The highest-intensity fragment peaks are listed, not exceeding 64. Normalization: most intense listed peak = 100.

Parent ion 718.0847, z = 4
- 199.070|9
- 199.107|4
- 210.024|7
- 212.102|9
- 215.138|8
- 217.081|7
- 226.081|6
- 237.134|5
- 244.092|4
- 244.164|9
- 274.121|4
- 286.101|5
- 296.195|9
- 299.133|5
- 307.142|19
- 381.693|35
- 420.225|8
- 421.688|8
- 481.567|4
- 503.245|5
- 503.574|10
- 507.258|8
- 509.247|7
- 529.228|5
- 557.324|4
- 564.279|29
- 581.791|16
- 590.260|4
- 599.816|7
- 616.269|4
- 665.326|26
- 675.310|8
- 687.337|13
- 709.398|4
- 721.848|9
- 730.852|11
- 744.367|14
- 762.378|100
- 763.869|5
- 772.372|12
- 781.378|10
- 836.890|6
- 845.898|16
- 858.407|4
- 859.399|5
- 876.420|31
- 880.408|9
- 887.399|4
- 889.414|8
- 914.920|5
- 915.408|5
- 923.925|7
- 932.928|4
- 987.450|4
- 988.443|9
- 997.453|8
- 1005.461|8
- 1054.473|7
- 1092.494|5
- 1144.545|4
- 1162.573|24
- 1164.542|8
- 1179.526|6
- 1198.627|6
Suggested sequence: LTVKDKTC[Carbamidomethyl]TDPNSTESSENPTGSLC[Carbamidomethyl]K
Probability correct: 0.99
Other possibilities: n/a
Modified residues: carbamidomethylation on C8 and carbamidomethylation on C25; Molecular formula: C115H193N33O48S2; Precursor error: -0.7 ppm; Explained intensity: 83%; Source protein: Formin-binding protein 4 (Fnbp4, Q6ZQ03); Protein's organism: Mus musculus; Precursor neutral mass: 2868.310 Da
Matched peaks: y2 +C[Carbamidomethyl]K (307.14) | y3 +L (420.23) | y4 +S (507.26) | y5 +G (564.28) | y6 +T (665.33) | y7 +P (762.38) | y7(2+) (381.69) | y8 +N (876.42) | y9 +E (1005.46) | y10 +S (1092.49) | y11 +S (1179.53) | y11(2+) (590.26) | b2 +LT (215.14) | b5 +VKD (557.32) | b10 (1162.57) | b10(2+) (581.79) | b12(2+) +PN (687.34) | b13(2+) +S (730.85) | b14(2+) +T (781.38) | b15(2+) +E (845.90) | b16(2+) +S (889.41) | b17(2+) +S (932.93) | b18(2+) +E (997.45) | b19(2+) +N (1054.47) | y7-H2O (744.37) | y8-H2O (858.41) | y8-NH3 (859.40) | y9-H2O (987.45) | y9-NH3 (988.44) | b3-H2O (296.20) | b13-H2O(2+) (721.85) | b14-H2O(2+) (772.37) | b15-H2O(2+) (836.89) | b16-H2O(2+) (880.41) | b17-H2O(2+) (923.93) | int. TD-H2O (199.07) | int. PT (199.11) | int. PN (212.10) | int. TD (217.08) | int. EN-H2O (226.08) | int. EN (244.09) | int. LC[Carbamidomethyl] (274.12) | int. PNS (299.13) | int. PNSTE (529.23) | int. PTGSLC[Carbamidomethyl] (616.27)

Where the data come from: Source species: Mus musculus. Sample details: strain: E14TG2a embryonic stem cells; material: nuclear extract; genotype: 3xHA-E2F6 expressing; treatment: anti-HA immunoprecipitation. The instrument used was Q Exactive Plus.